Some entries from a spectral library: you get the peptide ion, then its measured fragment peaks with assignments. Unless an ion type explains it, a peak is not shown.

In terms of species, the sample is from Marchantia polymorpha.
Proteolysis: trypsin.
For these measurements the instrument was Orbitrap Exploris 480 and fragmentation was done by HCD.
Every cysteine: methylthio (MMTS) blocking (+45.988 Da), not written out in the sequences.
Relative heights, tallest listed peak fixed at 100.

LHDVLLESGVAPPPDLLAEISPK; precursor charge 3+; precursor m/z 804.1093
(129.102 60) (y1-H2O)
(141.102 19) (internal AP-CO)
(169.096 11) (internal AP)
(199.180 45) (internal LL-CO)
(227.174 13) (internal LL)
(229.117 14) (internal DL)
(244.166 27) (y2)
(251.149 15) (b2)
(366.177 16) (b3)
(444.279 21) (y4)
(465.244 28) (b4)
(473.751 16) (b9-H2O 2+)
(578.329 33) (b5)
(590.332 86) (y11 2+)
(638.859 100) (y12 2+)
(663.418 16) (a6)
(691.412 26) (b6)
(820.453 22) (b7)
(946.503 58) (b9-H2O)
(964.508 52) (b9)
(1063.573 22) (b10)
(1082.608 32) (y10)
(1179.663 45) (y11)
(1276.714 89) (y12)
Estimated confidence: 0.99

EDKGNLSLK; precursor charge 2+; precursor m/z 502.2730
(129.102 100) (y1-H2O)
(130.086 45) (y1-NH3)
(147.113 64) (y1)
(173.129 3) (internal LS-CO)
(201.123 6) (internal LS)
(217.081 6) (a2)
(227.066 6) (b2-H2O)
(244.129 5) (internal DK)
(260.197 19) (y2)
(347.228 18) (y3)
(355.161 6) (b3-H2O)
(371.726 10) (y7-NH3 2+)
(372.189 4) (internal GNLS)
(380.239 21) (y7 2+)
(412.182 7) (b4-H2O)
(437.752 11) (y8 2+)
(460.313 7) (y4)
(493.269 51) (precursor-H2O 2+)
(526.224 14) (b5-H2O)
(574.358 5) (y5)
(613.369 4) (y6-H2O)
(631.377 54) (y6)
(639.309 10) (b6-H2O)
(657.322 3) (b6)
(726.339 9) (b7-H2O)
(744.356 4) (b7)
(759.470 11) (y7)
(874.504 4) (y8)
Estimated confidence: 0.99

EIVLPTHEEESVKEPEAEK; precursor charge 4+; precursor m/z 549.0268
(129.102 79) (y1-H2O)
(130.086 21) (y1-NH3)
(147.113 36) (y1)
(171.113 20) (internal PT-CO)
(185.165 62) (internal IV-CO)
(199.107 15) (internal PT)
(213.159 18) (internal IV)
(215.139 83) (a2)
(225.123 12) (b2-H2O)
(227.102 11) (internal EP)
(239.114 13) (internal TH)
(243.133 17) (b2)
(258.144 10) (y2-H2O)
(267.108 10) (internal HE)
(276.155 8) (y2)
(298.139 7) (internal PEA)
(324.191 25) (b3-H2O)
(347.192 20) (y3)
(415.716 15) (y7 2+)
(427.182 9) (internal EPEA)
(465.208 8) (internal PTHE)
(514.241 28) (y13 3+)
(555.279 6) (y5-H2O)
(573.287 68) (y5)
(580.275 100) (y15 3+)
(617.970 17) (y16 3+)
(618.304 24) (y16 3+ iso1)
(684.316 20) (y6-H2O)
(702.329 41) (y6)
(723.292 13) (internal PTHEEE)
(770.859 57) (y13 2+)
(821.383 36) (y14 2+)
(830.424 28) (y7)
(869.908 45) (y15 2+)
(1016.528 7) (y9)
(1274.607 10) (y11)
(1403.651 9) (y12)
Estimated confidence: 0.99

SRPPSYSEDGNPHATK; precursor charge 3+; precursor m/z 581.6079
(129.102 19) (y1-H2O)
(130.086 12) (y1-NH3)
(136.075 100) (imm(Y))
(147.112 19) (y1)
(189.087 10) (internal SE-CO)
(199.071 6) (internal SE-H2O)
(207.124 7) (internal PH-CO)
(209.103 8) (internal HA)
(217.081 10) (internal SE)
(227.113 37) (b2-NH3)
(235.118 19) (internal PH)
(244.140 28) (b2)
(248.160 10) (y2)
(277.158 17) (y5 2+)
(306.156 5) (internal PHA)
(319.197 18) (y3)
(341.192 13) (b3)
(362.690 6) (y7 2+)
(379.183 6) (b7-H2O 2+)
(388.190 11) (b7 2+)
(438.244 6) (b4)
(456.256 15) (y4)
(468.214 22) (y13 3+)
(475.720 5) (y9-H2O 2+)
(497.283 13) (a5)
(507.266 20) (b5-H2O)
(525.277 61) (b5)
(535.300 10) (y5-H2O)
(553.307 58) (y5)
(575.935 6) (precursor-NH3 3+)
(660.345 29) (a6)
(688.340 44) (b6)
(724.371 27) (y7)
(747.377 8) (a7)
(757.359 17) (b7-H2O)
(775.371 27) (b7)
(822.375 6) (y8-NH3)
(839.398 34) (y8)
(876.421 7) (a8)
(904.414 10) (b8)
(950.433 6) (y9-H2O)
(968.440 15) (y9)
(1019.441 13) (b9)
(1055.472 17) (y10)
(1076.459 11) (b10)
(1190.500 17) (b11)
Estimated confidence: 0.99

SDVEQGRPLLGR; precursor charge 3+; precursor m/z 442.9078
(158.092 6) (y1-NH3)
(175.071 27) (a2)
(175.119 44) (y1)
(201.123 18) (internal VE-CO)
(203.066 27) (b2)
(215.113 3) (y2-NH3)
(229.118 5) (internal VE)
(232.140 6) (y2)
(278.183 5) (y5 2+)
(284.123 5) (b3-H2O)
(302.134 4) (b3)
(345.224 5) (y3)
(384.745 20) (y7 2+)
(440.260 9) (y8-NH3 2+)
(448.774 55) (y8 2+)
(471.230 4) (internal EQGR)
(504.290 18) (y9-H2O 2+)
(513.295 100) (y9 2+)
(554.317 3) (y10-NH3 2+)
(555.360 32) (y5)
(562.829 85) (y10 2+)
(611.337 3) (y11-H2O 2+)
(620.343 28) (y11 2+)
(751.454 11) (y7-NH3)
(879.515 5) (y8-NH3)
(1008.556 3) (y9-NH3)
Estimated confidence: 0.99

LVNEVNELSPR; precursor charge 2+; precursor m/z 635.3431
(175.119 5) (y1)
(185.165 69) (a2)
(201.123 1) (internal LS)
(213.160 23) (b2)
(214.118 6) (internal VN)
(216.098 9) (internal NE-CO)
(226.082 7) (internal NE-H2O)
(229.118 1) (internal EV)
(244.093 24) (internal NE)
(255.145 8) (y2-NH3)
(272.171 14) (y2)
(325.150 4) (internal VNE-H2O)
(327.202 11) (b3)
(342.177 3) (y3-NH3)
(343.161 14) (internal VNE)
(357.176 3) (internal NEL)
(359.203 18) (y3)
(428.249 3) (a4)
(439.218 2) (b4-NH3)
(456.245 8) (b4)
(457.202 1) (internal NEVN)
(472.287 17) (y4)
(583.316 2) (y5-H2O)
(601.330 12) (y5)
(697.363 2) (y6-H2O)
(698.347 4) (y6-NH3)
(715.372 63) (y6)
(796.426 1) (y7-H2O)
(797.416 2) (y7-NH3)
(814.441 44) (y7)
(925.473 3) (y8-H2O)
(943.483 23) (y8)
(1039.517 4) (y9-H2O)
(1040.500 11) (y9-NH3)
(1057.526 100) (y9)
(1139.571 2) (y10-NH3)
(1156.594 8) (y10)
Estimated confidence: 0.99